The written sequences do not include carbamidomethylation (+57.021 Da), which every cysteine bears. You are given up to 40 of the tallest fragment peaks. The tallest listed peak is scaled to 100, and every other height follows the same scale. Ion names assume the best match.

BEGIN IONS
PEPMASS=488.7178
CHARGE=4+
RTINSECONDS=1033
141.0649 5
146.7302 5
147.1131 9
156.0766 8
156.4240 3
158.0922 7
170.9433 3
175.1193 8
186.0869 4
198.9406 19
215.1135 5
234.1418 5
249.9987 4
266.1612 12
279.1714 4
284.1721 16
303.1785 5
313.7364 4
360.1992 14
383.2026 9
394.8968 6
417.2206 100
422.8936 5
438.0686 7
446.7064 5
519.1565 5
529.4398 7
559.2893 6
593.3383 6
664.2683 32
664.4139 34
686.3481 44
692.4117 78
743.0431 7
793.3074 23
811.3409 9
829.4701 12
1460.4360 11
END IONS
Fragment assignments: 158.0922 [y1-NH3], 175.1193 [y1], 186.0869 [internal GGA], 215.1135 [y2-NH3], 303.1785 [y3], 360.1992 [y4], 417.2206 [y5], 559.2893 [y7], 664.2683 [b5], 793.3074 [b6]
Sequences that fit:
1. DRYNDEKDGDGGAAAGGAGR, high
Elemental formula: C76H118N28O33 | Precursor mass error: +0.2 ppm | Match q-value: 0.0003 | Neutral mass: 1950.842 Da | Order taken from the database: D1-D5, K7-A13, A18-G19

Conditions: The sample was sourced from Schistosoma mansoni. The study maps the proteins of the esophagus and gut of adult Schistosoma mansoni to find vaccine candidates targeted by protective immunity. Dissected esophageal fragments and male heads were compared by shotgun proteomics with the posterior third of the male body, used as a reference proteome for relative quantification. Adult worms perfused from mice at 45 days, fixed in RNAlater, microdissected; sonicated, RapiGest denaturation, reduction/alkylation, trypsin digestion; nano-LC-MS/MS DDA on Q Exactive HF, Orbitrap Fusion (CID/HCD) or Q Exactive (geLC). The sample: material: esophageal fragment; time: adult, 45 days after mouse infection. Peptides were produced with trypsin as the protease.